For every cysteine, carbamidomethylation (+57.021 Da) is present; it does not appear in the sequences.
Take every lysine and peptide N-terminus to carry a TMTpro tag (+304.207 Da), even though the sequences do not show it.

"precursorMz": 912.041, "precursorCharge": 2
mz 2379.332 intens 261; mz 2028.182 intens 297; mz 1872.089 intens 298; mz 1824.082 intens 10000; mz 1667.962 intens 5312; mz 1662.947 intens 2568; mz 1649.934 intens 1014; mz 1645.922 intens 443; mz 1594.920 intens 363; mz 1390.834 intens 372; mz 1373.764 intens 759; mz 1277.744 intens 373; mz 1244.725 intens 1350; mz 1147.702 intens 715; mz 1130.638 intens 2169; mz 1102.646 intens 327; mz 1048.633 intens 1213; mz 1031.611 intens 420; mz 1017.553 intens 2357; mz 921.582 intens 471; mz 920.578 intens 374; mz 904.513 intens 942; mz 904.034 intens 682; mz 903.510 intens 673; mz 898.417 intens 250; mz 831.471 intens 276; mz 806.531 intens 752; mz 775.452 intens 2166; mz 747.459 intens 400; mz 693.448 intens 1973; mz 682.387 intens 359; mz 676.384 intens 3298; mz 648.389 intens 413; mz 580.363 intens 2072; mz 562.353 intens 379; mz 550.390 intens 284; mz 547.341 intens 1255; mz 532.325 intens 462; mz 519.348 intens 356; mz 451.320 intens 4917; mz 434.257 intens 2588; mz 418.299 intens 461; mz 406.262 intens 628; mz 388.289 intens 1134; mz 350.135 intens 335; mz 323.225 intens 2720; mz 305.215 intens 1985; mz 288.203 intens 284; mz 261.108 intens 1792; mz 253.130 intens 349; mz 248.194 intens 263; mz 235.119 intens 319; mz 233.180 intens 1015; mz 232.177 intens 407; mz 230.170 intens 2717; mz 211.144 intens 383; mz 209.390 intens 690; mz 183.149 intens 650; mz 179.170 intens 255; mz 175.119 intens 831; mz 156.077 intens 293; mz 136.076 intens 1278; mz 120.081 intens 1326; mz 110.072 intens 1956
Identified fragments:
- y1 +K, 451.32
- y2 +E, 580.36
- y3 +L, 693.45
- y4 +L, 806.53
- y5 +N, 920.58
- y6 +Q, 1048.63
- y7 +V, 1147.70
- b1 +E, 434.26
- b2 +L, 547.34
- b3 +E, 676.38
- b4 +V, 775.45
- b5 +Q, 903.51
- b6 +N, 1017.55
- b7 +L, 1130.64
- y2-H2O, 562.35
- y6-NH3, 1031.61
- a1, 406.26
- a2, 519.35
- a3, 648.39
- a4, 747.46
- a7, 1102.65
- tag ion, 305.22
First choice: ELEVQNLLEK, 99%
Mods: only the fixed ones; Share of listed intensity explained: 40%; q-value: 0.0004

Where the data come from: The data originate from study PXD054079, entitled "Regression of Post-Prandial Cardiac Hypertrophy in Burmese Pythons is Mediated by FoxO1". The sample originates from Python bivittatus. Sample conditions: material: heart ventricle tissue; mixed: pooled feeding timepoints (TMT multiplex). Digest: trypsin. Spectrometer: Q Exactive HF-X. Fragment peaks have been charge-reduced to 1+ wherever their charge could be determined.